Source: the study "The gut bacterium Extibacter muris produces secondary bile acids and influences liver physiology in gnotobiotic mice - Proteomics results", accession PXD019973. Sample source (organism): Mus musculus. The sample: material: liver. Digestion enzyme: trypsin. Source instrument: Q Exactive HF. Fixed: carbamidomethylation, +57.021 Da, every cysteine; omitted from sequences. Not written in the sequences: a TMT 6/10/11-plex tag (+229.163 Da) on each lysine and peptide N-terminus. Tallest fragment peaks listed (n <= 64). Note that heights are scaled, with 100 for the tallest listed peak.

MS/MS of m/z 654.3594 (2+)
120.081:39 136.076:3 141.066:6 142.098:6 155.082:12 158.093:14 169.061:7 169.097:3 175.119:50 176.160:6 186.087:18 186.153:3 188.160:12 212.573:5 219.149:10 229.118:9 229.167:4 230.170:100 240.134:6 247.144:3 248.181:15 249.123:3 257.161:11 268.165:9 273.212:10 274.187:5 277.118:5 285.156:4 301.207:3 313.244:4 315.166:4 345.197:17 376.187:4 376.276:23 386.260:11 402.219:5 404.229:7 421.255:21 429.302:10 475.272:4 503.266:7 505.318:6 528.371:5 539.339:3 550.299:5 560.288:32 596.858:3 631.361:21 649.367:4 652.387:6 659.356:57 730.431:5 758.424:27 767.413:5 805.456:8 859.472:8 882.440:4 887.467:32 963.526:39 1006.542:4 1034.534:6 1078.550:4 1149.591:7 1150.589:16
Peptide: DGTGVVEFVR, probability 0.99
Matched intensity: 70%; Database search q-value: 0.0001; Observed mass: 1306.704 Da
Annotated peaks:
120.081 39 imm F
136.076 3 ?
141.066 6 ?
142.098 6 ?
155.082 12 ?
158.093 14 y1-17
169.061 7 ?
169.097 3 ?
175.119 50 y1
176.160 6 ?
186.087 18 ?
186.153 3 ?
188.160 12 ?
212.573 5 ?
219.149 10 int FV-28
229.118 9 int VE
229.167 4 ?
230.170 100 intact tag
240.134 6 ?
247.144 3 int FV
248.181 15 ?
249.123 3 int EF-28
257.161 11 y2-17
268.165 9 ?
273.212 10 ?
274.187 5 y2
277.118 5 int EF
285.156 4 ?
301.207 3 ?
313.244 4 ?
315.166 4 int GTGV
345.197 17 b1
376.187 4 int VEF
376.276 23 ?
386.260 11 ?
402.219 5 b2
404.229 7 y3-17
421.255 21 y3
429.302 10 ?
475.272 4 a3
503.266 7 b3
505.318 6 ?
528.371 5 ?
539.339 3 ?
550.299 5 y4
560.288 32 b4
596.858 3 ?
631.361 21 y5-18
649.367 4 y5
652.387 6 ?
659.356 57 b5
730.431 5 y6-18
758.424 27 b6
767.413 5 ?
805.456 8 y7
859.472 8 a7
882.440 4 ?
887.467 32 b7
963.526 39 y9
1006.542 4 a8
1034.534 6 b8
1078.550 4 ?
1149.591 7 ?
1150.589 16 ?